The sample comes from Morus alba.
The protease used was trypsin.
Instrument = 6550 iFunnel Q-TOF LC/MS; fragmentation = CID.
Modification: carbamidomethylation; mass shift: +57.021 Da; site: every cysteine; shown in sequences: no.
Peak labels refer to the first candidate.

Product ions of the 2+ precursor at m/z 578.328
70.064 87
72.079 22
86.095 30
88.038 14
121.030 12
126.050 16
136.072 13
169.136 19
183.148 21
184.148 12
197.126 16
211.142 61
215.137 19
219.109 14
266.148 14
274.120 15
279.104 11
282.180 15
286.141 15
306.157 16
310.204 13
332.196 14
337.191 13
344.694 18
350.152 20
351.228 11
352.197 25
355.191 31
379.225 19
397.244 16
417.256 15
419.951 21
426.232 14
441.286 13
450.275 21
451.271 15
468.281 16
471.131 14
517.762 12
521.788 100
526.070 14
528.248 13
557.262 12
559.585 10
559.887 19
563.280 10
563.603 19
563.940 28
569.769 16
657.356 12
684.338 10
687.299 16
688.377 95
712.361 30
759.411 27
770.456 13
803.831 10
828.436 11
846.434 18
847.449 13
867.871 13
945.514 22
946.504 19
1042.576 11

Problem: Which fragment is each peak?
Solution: 688.377 = y6+, 344.694 = y6++, 759.411 = y7+ +A, 846.434 = y8+ +S, 945.514 = y9+ +V, 1042.576 = y10+ +P, 521.788 = y10++, 211.142 = b2+ +IP, 397.244 = b4+ +VS, 468.281 = b5+ +A, 828.436 = y8-H2O+, 450.275 = b5-H2O+, 183.148 = a2+, 197.126 = PV internal, 266.148 = APP internal, 70.064 = imm. P, 72.079 = imm. V, 86.095 = imm. L/I

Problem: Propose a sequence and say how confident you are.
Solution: IPVSAPPGVYR
ID confidence: very high, 99%

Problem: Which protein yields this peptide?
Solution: Neutral ceramidase (L484_023621, W9RS01, Morus notabilis), residues 742 to 752.

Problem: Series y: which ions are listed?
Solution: y6, y7, y8, y9 and y10.

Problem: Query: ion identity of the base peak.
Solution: The ion observed at m/z 521.788 is y10++. It represents the last 10 residues (PVSAPPGVYR), charge 2+.